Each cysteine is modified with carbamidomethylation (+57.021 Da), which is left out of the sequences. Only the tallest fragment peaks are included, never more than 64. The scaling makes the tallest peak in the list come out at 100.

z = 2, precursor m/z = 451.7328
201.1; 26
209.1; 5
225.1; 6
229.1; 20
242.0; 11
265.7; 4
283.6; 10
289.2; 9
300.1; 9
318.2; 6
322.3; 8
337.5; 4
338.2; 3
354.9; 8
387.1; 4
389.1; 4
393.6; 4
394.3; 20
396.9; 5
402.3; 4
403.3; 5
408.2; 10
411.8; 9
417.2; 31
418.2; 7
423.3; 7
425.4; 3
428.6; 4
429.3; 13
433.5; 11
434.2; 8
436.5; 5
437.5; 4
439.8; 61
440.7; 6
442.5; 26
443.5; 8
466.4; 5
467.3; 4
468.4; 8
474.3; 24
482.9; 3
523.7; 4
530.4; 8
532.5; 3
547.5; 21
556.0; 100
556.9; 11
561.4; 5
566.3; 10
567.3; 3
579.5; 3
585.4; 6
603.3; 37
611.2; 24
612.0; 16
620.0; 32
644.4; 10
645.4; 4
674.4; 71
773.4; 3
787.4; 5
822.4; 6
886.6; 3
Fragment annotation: 201.1 a2+ | 209.1 y4++ | 229.1 b2+ | 300.1 b3+ | 318.2 y3+ | 394.3 y8++ | 417.2 y4+ | 418.2 y4+ M+1 | 429.3 b4+ | 442.5 p-H2O++ | 474.3 y5+ | 603.3 y6+ | 674.4 y7+ | 787.4 y8+
Top hit: DLAEGVNGK
Confidence: very strong, 99%
Next best: n/a
Molecular formula: C37H63N11O15
Monoisotopic mass: 901.4505 Da
Error: +0.6 ppm
Intensity explained: 37%
Bonds covered: 6 of 8
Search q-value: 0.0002
From protein: Aspartate-semialdehyde dehydrogenase (asd, A0A0H3KGC8)
Order not fixed by the main ion series: N7-K9

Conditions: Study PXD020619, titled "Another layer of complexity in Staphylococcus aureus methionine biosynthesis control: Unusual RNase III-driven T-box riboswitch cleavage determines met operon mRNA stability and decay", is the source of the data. The specimen is from Staphylococcus aureus subsp. aureus str. Newman. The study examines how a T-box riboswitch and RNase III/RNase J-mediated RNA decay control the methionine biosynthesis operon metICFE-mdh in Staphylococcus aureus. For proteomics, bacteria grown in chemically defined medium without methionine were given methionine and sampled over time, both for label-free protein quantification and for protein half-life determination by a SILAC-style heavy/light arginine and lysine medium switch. Proteolysis: trypsin. The fragments were produced by CID. Fragment tolerance: 0.5 m/z.